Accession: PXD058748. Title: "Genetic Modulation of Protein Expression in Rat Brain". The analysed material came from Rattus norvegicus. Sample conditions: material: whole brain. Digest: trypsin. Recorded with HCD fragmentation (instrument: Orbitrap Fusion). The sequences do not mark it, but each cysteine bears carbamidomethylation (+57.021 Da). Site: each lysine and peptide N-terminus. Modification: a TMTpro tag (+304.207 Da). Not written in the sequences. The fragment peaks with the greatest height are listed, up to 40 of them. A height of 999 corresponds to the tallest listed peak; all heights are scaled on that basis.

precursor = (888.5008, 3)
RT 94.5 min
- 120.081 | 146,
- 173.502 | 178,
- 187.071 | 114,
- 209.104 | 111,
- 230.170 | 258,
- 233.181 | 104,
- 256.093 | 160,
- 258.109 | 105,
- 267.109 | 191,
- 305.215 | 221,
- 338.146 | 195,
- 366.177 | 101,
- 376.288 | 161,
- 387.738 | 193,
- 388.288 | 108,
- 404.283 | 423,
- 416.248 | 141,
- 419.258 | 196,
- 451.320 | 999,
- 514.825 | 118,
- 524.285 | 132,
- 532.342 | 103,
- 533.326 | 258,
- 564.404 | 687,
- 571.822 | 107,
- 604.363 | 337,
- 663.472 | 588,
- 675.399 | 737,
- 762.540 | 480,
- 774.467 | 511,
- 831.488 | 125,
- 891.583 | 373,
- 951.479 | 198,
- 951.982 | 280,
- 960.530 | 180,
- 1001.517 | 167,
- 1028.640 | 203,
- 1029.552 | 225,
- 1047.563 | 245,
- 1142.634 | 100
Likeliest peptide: VEAAVGESLFQEAHEVVLK
Probability: 0.99
Elemental formula: C108[13C]14H197N25[15N]4O36; Theoretical neutral mass: 2662.4827 Da; Error: -0.8 ppm; Matched intensity: 82%; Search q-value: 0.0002; Organism: Rattus norvegicus; Precursor neutral mass: 2662.481 Da
Explained peaks: 120.081 [immonium F] | 187.071 [int(GE)] | 209.104 [int(AH)] | 258.109 [int(QE)] | 267.109 [int(HE)] | 305.215 [tag ion] | 338.146 [int(EAH)] | 366.177 [int(HEV)] | 376.288 [a1] | 404.283 [b1] | 451.320 [y1] | 514.825 [y6++] | 533.326 [b2] | 564.404 [y2] | 604.363 [b3] | 663.472 [y3] | 675.399 [b4] | 762.540 [y4] | 774.467 [b5] | 831.488 [b6] | 891.583 [y5] | 951.479 [b15++] | 951.982 [b15++ isotope] | 960.530 [b7] | 1028.640 [y6] | 1029.552 [b8-H2O] | 1047.563 [b8] | 1142.634 [b9-H2O]